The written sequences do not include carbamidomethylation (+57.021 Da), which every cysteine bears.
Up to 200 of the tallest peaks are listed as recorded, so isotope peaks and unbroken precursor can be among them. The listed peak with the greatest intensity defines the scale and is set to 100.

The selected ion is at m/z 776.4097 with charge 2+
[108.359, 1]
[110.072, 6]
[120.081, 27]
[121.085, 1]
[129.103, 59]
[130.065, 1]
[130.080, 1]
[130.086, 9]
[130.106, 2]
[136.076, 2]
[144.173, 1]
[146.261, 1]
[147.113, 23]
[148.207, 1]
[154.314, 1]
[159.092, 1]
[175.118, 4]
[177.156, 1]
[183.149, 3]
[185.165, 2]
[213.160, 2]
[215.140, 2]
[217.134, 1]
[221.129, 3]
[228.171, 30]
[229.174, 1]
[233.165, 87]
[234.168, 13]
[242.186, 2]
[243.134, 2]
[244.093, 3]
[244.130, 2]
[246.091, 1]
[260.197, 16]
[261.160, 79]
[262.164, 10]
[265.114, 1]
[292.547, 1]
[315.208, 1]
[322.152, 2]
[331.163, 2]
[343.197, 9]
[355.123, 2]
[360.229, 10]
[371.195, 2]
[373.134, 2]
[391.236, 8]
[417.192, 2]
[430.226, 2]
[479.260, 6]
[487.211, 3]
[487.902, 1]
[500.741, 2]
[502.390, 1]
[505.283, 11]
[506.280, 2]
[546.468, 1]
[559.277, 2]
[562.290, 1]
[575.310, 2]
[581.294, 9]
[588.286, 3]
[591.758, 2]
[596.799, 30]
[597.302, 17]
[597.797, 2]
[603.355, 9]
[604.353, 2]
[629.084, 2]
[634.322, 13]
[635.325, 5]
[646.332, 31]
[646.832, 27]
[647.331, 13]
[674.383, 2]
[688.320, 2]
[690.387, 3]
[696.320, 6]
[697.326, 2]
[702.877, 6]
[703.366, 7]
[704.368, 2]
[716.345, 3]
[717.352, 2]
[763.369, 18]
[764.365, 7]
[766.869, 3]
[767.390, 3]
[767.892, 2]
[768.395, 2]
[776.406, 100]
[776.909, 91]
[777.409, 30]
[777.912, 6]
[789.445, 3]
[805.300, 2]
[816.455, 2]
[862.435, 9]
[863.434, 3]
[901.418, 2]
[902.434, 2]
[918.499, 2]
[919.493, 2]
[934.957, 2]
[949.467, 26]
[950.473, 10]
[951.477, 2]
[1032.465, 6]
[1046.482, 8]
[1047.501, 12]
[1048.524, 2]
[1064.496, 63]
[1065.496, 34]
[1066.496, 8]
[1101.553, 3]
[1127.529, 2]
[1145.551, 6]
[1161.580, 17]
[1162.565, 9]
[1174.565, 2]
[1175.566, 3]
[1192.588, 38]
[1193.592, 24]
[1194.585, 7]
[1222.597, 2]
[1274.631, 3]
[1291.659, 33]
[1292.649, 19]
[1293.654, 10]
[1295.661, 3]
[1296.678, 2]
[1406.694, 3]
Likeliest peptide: FIVKDSVEENMLK (very strong)
Monoisotopic mass: 1550.8014 Da; Error: +2.2 ppm; Source protein: Helicase-like transcription factor (HLTF, Q14527); Location: 960-972
Peak identities: imm(F) 120.081; imm(F)+i 121.085; y_1-H2O 129.103; y_1-NH3 130.086; y_1 147.113; internal IV-CO 185.165; internal IV 213.160; internal VK 228.171; internal VK+i 229.174; a_2 233.165; a_2+i 234.168; y_2-H2O 242.186; internal EN 244.093; internal KD 244.130; internal NM 246.091; y_2 260.197; b_2 261.160; b_2+i 262.164; internal KDS 331.163; internal VKD 343.197; internal EEN-H2O 355.123; b_3 360.229; internal EEN 373.134; y_3 391.236; y_4 505.283; b_10^2 581.294; y_10-NH3^2 588.286; y_10^2 596.799; y_10^2+i 597.302; b_5 603.355; b_5+i 604.353; y_5 634.322; y_5+i 635.325; y_11^2 646.332; y_11^2+i 646.832; y_11^2+2i 647.331; b_6 690.387; y_12^2 702.877; y_6 763.369; prec^2 776.406; prec^2+i 776.909; prec^2+2i 777.409; prec^2+3i 777.912; b_7 789.445; y_7 862.435; y_7+i 863.434; b_8 918.499; y_8 949.467; y_8+i 950.473; y_8+2i 951.477; y_9-H2O 1046.482; y_9 1064.496; y_9+i 1065.496; y_9+2i 1066.496; b_10 1161.580; y_10-NH3 1175.566; y_10 1192.588; y_10+i 1193.592; y_10+2i 1194.585; y_11 1291.659

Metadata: This one is from Homo sapiens. Sample conditions: method: label-free. Digested with trypsin. Ions fragmented via HCD.